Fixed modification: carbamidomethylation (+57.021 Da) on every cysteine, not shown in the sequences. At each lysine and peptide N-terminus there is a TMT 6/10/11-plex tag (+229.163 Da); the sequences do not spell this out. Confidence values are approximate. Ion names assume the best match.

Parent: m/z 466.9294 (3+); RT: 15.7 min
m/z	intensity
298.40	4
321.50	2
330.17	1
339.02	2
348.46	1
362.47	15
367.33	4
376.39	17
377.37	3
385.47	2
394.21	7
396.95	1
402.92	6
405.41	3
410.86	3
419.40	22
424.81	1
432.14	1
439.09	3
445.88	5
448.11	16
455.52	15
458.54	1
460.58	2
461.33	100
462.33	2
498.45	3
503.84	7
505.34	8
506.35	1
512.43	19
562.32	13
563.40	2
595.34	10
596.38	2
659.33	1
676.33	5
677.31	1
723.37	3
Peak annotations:
461.33,prec-H2O 3+
419.40,b5 2+
512.43,b7 2+
376.39,y1
448.11,b6 2+
362.47,b4 2+
562.32,y3
595.34,b3
505.34,y2
402.92,y5 2+
676.33,y4
367.33,b1
723.37,b4
377.37,y1 13C
563.40,y3 13C
596.38,b3 13C
677.31,y4 13C
506.35,y2 13C
Assignment: HVEQNGEK
Probability correct: 99%
Next best: none in contention
Formula: C54[13C]8H101N15[15N]2O19 | Mass error: -0.4 ppm | Share of listed intensity explained: 78% | Protein: Sorting nexin-27 (Snx27, Q3UHD6) | Location: 170-177 | Neutral mass: 1397.766 Da

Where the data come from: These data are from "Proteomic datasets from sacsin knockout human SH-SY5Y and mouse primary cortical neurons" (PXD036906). The sample was sourced from Mus musculus. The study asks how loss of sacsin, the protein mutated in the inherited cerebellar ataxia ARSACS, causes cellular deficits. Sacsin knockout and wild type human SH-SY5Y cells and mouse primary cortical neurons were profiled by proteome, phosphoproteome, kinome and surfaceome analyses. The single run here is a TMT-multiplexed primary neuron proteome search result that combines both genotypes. Digestion of the proteins employed trypsin. The data were collected using CID fragmentation. MS2 resolution: low (0.5 m/z tolerance).